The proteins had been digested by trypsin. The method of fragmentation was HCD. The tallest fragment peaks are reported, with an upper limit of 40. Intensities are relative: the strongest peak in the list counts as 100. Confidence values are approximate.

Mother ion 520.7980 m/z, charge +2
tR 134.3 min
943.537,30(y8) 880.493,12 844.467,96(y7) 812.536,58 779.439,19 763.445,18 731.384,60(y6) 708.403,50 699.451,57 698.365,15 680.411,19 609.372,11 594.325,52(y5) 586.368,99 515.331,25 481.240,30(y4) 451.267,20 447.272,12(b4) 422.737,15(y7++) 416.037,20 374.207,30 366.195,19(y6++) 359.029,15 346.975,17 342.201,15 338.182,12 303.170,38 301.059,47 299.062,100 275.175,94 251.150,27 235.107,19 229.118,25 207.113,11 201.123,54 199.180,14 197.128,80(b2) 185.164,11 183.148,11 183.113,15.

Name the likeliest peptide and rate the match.
- PVLHLNGYK - confident

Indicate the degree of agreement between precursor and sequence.
Since the calculated m/z is 520.7980, the error works out to 0.0 ppm.

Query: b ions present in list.
b2 and b4.

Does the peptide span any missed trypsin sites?
None were missed.